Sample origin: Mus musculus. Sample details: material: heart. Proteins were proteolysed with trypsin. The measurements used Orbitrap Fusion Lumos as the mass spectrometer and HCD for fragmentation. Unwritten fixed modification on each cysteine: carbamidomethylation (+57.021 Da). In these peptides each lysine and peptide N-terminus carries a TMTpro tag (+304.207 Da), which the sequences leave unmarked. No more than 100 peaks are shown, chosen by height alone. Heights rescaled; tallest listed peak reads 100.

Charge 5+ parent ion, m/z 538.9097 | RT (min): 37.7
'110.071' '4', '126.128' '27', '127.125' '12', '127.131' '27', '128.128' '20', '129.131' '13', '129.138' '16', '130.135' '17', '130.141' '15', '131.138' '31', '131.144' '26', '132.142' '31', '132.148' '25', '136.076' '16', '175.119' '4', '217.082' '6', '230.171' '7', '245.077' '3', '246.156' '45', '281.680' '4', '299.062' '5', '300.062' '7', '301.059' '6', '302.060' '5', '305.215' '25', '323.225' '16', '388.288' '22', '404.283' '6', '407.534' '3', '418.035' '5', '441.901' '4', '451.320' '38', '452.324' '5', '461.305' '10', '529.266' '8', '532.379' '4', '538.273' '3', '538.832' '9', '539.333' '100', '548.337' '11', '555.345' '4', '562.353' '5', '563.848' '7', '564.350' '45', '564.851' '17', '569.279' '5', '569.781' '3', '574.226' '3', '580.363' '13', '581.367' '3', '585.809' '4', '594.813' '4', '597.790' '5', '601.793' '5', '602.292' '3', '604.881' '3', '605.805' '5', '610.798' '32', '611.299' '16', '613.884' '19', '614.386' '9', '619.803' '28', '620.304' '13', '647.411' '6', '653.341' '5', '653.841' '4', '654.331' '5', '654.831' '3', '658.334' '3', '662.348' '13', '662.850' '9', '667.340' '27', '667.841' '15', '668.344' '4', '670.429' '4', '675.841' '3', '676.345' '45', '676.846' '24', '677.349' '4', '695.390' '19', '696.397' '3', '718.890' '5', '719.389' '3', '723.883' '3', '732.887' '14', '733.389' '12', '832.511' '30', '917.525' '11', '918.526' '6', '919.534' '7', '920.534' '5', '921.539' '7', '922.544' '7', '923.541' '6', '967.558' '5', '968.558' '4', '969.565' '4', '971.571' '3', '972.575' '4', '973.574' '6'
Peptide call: YGTDHTSATLIVKDEK, very high, 99%
Precursor mass error: +0.5 ppm
Intensity explained: 62%
Protein match: Titin (Ttn, A2ASS6)
Location: 1789-1804
Organism: Mus musculus
Precursor neutral mass: 2689.512 Da
What each peak is: 110.071: Imm-H, 126.128: reporter, 127.125: reporter, 127.131: reporter, 128.128: reporter, 129.131: reporter, 129.138: reporter, 130.135: reporter, 130.141: reporter, 131.138: reporter, 131.144: reporter, 132.142: reporter, 132.148: reporter, 136.076: Imm-Y, 217.082: int. TD, 245.077: int. DE, 281.680: y2-H2O^2, 305.215: cleaved tag, 451.320: y1, 452.324: y1+i, 532.379: int. VK, 548.337: int. KD, 555.345: y4-H2O^2, 562.353: y2-H2O, 564.350: y4^2, 564.851: y4^2+i, 569.279: b8^2, 569.781: b8^2+i, 580.363: y2, 581.367: y2+i, 604.881: y5-H2O^2, 610.798: b9-H2O^2, 611.299: b9-H2O^2+i, 613.884: y5^2, 614.386: y5^2+i, 619.803: b9^2, 620.304: b9^2+i, 667.340: b10-H2O^2, 667.841: b10-H2O^2+i, 668.344: b10-H2O^2+2i, 670.429: y6^2, 676.345: b10^2, 676.846: b10^2+i, 677.349: b10^2+2i, 695.390: y3, 696.397: y3+i, 723.883: b11-H2O^2, 732.887: b11^2, 733.389: b11^2+i